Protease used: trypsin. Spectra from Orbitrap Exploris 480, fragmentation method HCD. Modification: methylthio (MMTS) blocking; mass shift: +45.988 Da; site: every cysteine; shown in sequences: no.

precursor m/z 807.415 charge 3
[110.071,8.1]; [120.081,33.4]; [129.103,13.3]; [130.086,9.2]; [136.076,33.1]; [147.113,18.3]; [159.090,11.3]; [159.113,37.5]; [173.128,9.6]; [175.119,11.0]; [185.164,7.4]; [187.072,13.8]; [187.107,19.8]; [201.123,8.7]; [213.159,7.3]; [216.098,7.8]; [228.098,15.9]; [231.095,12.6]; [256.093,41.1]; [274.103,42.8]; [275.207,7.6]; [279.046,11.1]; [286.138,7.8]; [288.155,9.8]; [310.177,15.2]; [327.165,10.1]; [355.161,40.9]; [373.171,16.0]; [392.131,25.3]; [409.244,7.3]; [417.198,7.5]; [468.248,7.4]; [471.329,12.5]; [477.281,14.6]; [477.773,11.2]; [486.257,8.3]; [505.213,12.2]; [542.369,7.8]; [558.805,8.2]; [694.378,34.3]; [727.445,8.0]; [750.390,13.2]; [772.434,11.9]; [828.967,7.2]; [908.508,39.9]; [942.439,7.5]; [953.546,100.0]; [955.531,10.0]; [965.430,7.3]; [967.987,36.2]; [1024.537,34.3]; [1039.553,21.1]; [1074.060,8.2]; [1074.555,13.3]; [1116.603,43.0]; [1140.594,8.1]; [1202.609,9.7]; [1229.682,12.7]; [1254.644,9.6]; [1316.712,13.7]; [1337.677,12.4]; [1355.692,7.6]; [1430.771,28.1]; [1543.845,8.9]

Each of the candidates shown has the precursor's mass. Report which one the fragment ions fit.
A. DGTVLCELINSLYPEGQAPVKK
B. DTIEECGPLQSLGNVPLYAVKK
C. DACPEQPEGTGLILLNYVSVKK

A - DGTVLCELINSLYPEGQAPVKK. Matched b and y ions stand at 21 for A, 2 for B and 3 for C.

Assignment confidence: 99%
Fragment assignments: y1-H2O (129.103) | y1-NH3 (130.086) | Y immonium (136.076) | y1 (147.113) | int. TV-CO (173.128) | int. VL-CO (185.164) | int. EG (187.072) | int. TV (201.123) | int. VL (213.159) | b3-H2O (256.093) | b3 (274.103) | y2 (275.207) | int. CE (279.046) | b4-H2O (355.161) | b4 (373.171) | int. LCE (392.131) | b5-H2O (468.248) | y4 (471.329) | y9++ (477.281) | b5 (486.257) | int. LCEL (505.213) | y5 (542.369) | y10++ (558.805) | y7 (727.445) | y14++ (772.434) | y15++ (828.967) | y9 (953.546) | y17++ (967.987) | y18++ (1024.537) | y19++ (1074.060) | y19++ M+1 (1074.555) | y10 (1116.603) | y11 (1229.682) | y12 (1316.712) | y13 (1430.771) | y14 (1543.845)